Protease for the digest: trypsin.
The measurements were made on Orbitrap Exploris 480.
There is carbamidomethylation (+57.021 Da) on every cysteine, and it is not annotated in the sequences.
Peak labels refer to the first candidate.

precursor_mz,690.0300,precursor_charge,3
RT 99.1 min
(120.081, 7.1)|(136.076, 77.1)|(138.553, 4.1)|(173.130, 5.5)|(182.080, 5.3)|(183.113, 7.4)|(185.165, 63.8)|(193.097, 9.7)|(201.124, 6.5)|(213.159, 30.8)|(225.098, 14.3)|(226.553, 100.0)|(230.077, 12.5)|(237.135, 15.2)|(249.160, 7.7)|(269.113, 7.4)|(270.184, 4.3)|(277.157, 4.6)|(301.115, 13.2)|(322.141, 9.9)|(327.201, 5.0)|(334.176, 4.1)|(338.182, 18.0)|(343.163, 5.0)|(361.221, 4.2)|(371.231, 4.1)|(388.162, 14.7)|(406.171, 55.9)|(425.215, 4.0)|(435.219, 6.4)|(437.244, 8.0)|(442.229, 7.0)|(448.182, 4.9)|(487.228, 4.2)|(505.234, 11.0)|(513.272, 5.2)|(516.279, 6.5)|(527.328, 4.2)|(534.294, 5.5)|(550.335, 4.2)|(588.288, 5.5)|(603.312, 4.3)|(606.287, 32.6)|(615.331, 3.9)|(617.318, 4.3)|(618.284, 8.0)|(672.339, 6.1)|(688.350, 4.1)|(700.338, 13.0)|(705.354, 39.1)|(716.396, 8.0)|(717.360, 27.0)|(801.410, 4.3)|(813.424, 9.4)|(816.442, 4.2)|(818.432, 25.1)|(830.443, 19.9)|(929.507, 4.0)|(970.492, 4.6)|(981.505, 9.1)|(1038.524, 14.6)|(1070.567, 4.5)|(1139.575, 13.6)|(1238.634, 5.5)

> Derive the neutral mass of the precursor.
First m/z − 1.00728, then × 3: 2067.068 Da.

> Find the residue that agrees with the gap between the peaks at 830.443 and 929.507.
Gap of 99.064 observed, consistent with residue mass 99.068 for valine (V).

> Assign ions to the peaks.
182.080 = y1 +Y | 269.113 = y2 +S | 406.171 = y3 +H | 505.234 = y4 +V | 606.287 = y5 +T | 705.354 = y6 +V | 818.432 = y7 +L | 981.505 = y8 +Y | 1038.524 = y9 +G | 1139.575 = y10 +T | 1238.634 = y11 +V | 213.159 = b2 +VI | 327.201 = b3 +N | 442.229 = b4 +D | 513.272 = b5 +A | 717.360 = b7 +FG | 830.443 = b8 +I | 929.507 = b9 +V | 388.162 = y3-H2O | 487.228 = y4-H2O | 700.338 = b7-NH3 | 813.424 = b8-NH3 | 185.165 = a2 | 173.130 = VT-CO internal | 183.113 = VT-H2O internal | 201.124 = VT internal | 225.098 = HS internal | 230.077 = ND internal | 237.135 = VH internal | 301.115 = NDA internal | 322.141 = TGY internal | 334.176 = GYL internal | 338.182 = TVH internal | 343.163 = IND internal | 371.231 = GIVT internal | 425.215 = TVHS internal | 448.182 = NDAF internal | 120.081 = imm(F) | 136.076 = imm(Y)

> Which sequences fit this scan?
VINDAFGIVTGYLVTVHSY (prob. 0.99)